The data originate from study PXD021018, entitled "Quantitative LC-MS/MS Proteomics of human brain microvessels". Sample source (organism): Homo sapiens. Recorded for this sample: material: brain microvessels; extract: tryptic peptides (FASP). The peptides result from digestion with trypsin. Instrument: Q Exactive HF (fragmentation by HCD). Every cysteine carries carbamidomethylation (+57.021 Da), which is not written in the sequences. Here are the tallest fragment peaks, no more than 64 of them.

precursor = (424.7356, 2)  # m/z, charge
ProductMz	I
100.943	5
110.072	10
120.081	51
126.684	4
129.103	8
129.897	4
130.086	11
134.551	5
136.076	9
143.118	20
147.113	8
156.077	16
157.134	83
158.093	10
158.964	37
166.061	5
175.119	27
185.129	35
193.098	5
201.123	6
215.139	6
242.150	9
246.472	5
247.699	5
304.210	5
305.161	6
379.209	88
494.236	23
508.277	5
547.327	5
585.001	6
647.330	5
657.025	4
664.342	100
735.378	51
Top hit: LAGLDGFR (99%)
Modifications: none | Calculated mass: 847.4552 Da | Bond coverage: 6 of 7 | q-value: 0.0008 | Measured neutral mass: 847.457 Da
Peaks accounted for:
m/z 120.08: F immonium
m/z 157.13: a2+
m/z 158.09: y1-NH3+
m/z 175.12: y1+
m/z 185.13: b2+
m/z 242.15: b3+
m/z 305.16: y2-NH3+
m/z 379.21: y3+
m/z 494.24: y4+
m/z 664.34: y6+
m/z 735.38: y7+